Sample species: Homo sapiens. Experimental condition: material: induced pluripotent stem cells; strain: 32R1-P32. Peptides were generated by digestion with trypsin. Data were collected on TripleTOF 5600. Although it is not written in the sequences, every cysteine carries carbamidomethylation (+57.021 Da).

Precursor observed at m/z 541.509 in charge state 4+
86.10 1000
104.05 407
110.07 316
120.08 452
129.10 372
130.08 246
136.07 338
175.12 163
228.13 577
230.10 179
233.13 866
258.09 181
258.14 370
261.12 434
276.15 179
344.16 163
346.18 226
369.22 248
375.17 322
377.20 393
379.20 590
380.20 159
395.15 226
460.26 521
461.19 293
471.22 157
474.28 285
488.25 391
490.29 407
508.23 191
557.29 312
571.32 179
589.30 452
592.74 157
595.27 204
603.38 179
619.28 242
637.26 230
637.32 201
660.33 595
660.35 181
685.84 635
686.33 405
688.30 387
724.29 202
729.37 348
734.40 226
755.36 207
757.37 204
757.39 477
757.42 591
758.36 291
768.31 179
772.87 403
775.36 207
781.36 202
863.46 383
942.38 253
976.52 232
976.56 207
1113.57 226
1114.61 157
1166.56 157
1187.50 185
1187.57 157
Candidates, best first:
1. INPYMSSPCHIEMILTEK (confidence 99%)
Modified residues: only the fixed ones
Elemental formula: C94H151N23O29S3
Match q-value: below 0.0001
From protein: Large ribosomal subunit protein uL22 (RPL17, P18621)
Location: 136-153
Measured neutral mass: 2162.007 Da
Identified fragments: 86.10 = Imm-L/I, 104.05 = Imm-M, 110.07 = Imm-H, 129.10 = y1-H2O, 130.08 = y1-NH3, 136.07 = Imm-Y, 228.13 = b2, 233.13 = int(PY-CO), 258.14 = y2-H2O, 261.12 = int(PY), 276.15 = y2, 375.17 = int(NPY), 377.20 = y3, 395.15 = int(PCH), 460.26 = a4, 471.22 = b4-NH3, 488.25 = b4, 490.29 = y4, 603.38 = y5, 619.28 = b5, 637.32 = y10^2, 685.84 = y11^2, 688.30 = b6-H2O, 729.37 = y12^2, 734.40 = y6, 768.31 = int(PCHIEM), 772.87 = y13^2, 863.46 = y7, 976.52 = y8, 1187.50 = b10